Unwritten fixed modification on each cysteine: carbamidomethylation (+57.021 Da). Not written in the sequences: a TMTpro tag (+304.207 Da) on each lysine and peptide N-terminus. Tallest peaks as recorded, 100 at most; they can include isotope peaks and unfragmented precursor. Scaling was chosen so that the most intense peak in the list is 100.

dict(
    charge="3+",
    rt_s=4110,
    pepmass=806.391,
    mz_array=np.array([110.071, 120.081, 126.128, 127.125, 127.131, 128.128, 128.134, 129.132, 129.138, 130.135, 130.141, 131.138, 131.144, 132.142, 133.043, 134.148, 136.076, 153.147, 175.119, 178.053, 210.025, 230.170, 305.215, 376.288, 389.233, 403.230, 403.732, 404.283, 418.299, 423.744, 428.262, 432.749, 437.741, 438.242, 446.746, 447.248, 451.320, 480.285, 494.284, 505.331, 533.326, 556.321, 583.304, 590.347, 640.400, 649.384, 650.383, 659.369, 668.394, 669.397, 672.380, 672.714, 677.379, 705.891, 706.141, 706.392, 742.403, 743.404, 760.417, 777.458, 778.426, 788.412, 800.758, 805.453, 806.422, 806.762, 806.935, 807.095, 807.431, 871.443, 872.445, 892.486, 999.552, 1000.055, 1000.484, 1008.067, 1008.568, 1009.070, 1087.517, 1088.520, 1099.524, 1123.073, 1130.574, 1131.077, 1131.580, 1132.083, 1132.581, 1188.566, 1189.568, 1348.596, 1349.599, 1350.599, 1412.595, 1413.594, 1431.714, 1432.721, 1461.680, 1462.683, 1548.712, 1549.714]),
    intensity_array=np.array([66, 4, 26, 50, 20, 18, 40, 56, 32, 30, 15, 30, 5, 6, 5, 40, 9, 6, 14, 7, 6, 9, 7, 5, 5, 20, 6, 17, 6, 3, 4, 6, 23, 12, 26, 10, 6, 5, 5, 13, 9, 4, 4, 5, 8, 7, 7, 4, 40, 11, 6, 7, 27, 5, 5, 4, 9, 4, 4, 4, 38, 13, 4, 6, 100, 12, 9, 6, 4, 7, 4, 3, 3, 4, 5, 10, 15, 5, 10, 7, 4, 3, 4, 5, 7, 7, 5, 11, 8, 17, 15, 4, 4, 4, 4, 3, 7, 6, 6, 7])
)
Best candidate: LSYHSICTSEEWQGLM(+15.99)R [0.99]
Modifications: oxidation on M16
Elemental formula: C98[13C]7H162N26[15N]2O33S2
Monoisotopic mass: 2416.1476 Da
Cleavages seen: 8 of 16
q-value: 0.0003
Assignments: imm(H) = 110.071 | reporter ion = 126.128 | reporter ion = 127.125 | reporter ion = 127.131 | reporter ion = 128.128 | reporter ion = 128.134 | reporter ion = 129.132 | reporter ion = 129.138 | reporter ion = 130.135 | reporter ion = 130.141 | reporter ion = 131.138 | reporter ion = 131.144 | reporter ion = 132.142 | imm(C(cam)) = 133.043 | reporter ion = 134.148 | imm(Y) = 136.076 | y1 = 175.119 | intact tag = 305.215 | b4++ = 403.230 | b4++ 13C = 403.732 | b1 = 418.299 | y4-CH4SO = 428.262 | b5-H2O++ = 437.741 | b5-H2O++ 13C = 438.242 | b5++ = 446.746 | b5++ 13C = 447.248 | b6-H2O++ = 494.284 | b2 = 505.331 | y5-CH4SO = 556.321 | b7++ = 583.304 | a3 = 640.400 | b3-H2O = 650.383 | b3 = 668.394 | b3 13C = 669.397 | y6-CH4SO = 742.403 | y6-CH4SO 13C = 743.404 | y7-CH4SO = 871.443 | y7-CH4SO 13C = 872.445 | b5 = 892.486 | y8-CH4SO = 1000.484 | y9-CH4SO = 1087.517 | y9-CH4SO 13C = 1088.520 | y10-CH4SO = 1188.566 | y10-CH4SO 13C = 1189.568 | y11-CH4SO = 1348.596 | y11-CH4SO 13C = 1349.599 | y11-CH4SO 13C2 = 1350.599 | y11 = 1412.595 | y11 13C = 1413.594 | y12-CH4SO = 1461.680 | y12-CH4SO 13C = 1462.683 | y13-CH4SO = 1548.712 | y13-CH4SO 13C = 1549.714

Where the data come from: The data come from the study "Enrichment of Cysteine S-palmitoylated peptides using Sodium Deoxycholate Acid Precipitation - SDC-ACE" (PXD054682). The study's record names Acyrthosiphon pisum and Mus musculus. Conditions of this sample: material: tissue membrane protein fraction (pooled TMT mix of six tissues); tmt channels: kidney, heart, brain, liver, brown adipose tissue, white adipose tissue (2 replicates each), tissue mixture; extract: SDC-ACE enriched de-palmitoylated peptides; method: TMTpro labelling, high pH RP fractionation, Orbitrap Exploris 480, HCD; fraction: high pH fraction 05. enzyme=trypsin. Peptide fragmentation: HCD.